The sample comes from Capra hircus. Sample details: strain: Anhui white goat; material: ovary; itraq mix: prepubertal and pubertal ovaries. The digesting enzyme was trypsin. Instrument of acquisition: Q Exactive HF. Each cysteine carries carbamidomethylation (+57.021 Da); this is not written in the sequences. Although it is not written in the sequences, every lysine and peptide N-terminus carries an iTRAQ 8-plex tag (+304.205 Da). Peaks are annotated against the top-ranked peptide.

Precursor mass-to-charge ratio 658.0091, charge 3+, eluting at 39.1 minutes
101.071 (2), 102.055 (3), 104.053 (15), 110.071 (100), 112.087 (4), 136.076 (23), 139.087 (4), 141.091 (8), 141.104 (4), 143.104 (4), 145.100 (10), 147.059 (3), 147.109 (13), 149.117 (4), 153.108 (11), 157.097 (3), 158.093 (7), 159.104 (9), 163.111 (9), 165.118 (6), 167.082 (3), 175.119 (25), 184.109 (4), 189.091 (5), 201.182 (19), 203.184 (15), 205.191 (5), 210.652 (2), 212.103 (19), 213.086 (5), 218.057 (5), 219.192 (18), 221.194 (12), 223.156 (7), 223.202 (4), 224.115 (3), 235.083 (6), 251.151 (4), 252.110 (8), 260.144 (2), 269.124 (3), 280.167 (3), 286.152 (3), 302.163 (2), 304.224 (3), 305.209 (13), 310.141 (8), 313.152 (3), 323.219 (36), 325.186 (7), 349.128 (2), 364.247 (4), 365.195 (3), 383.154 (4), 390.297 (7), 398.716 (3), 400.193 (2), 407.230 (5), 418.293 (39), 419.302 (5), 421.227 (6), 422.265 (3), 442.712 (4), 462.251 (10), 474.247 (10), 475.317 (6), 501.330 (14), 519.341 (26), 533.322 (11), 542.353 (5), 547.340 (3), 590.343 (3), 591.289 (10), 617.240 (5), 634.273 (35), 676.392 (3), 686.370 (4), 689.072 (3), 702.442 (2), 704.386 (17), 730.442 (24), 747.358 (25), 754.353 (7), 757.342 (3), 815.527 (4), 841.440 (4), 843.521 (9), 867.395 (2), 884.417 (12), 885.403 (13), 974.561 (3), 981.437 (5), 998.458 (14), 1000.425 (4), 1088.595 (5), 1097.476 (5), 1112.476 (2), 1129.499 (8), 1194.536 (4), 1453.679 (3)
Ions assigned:
175.119	y1 +R
474.247	y4 +GNQ
634.273	y5 +C
747.358	y6 +L
884.417	y7 +H
442.712	y7^2
998.458	y8 +N
1129.499	y9 +M
1453.679	y12 +PNL
418.293	b1 +I
519.341	b2 +T
730.442	b4 +PN
843.521	b5 +L
974.561	b6 +M
1088.595	b7 +N
158.093	y1-NH3
286.152	y2-NH3
400.193	y3-NH3
617.240	y5-NH3
867.395	y7-NH3
981.437	y8-NH3
1112.476	y9-NH3
501.330	b2-H2O
390.297	a1
702.442	a4
815.527	a5
184.109	int(PN-CO)
212.103	int(PN)
223.156	int(HL-CO)
224.115	int(NH-CO)
251.151	int(HL)
252.110	int(NH)
313.152	int(TPN)
325.186	int(PNL)
365.195	int(NHL)
101.071	Q immonium
104.053	M immonium
110.071	H immonium
112.087	R-NH3 immonium
Rank 1: ITPNLMNHLCGNQR (prob. 0.99)
Elemental formula: C75[13C]7H138N27[15N]O24S2
Precursor error: -1.6 ppm
Backbone bonds with an ion: 10 of 13
Protein: Extracellular matrix protein 1 (ECM1, A0A452E5S9)
Residues: 393-406
Species: Capra hircus
Neutral mass: 1971.005 Da
Residues whose order the peaks leave open: P3-N4, G11-Q13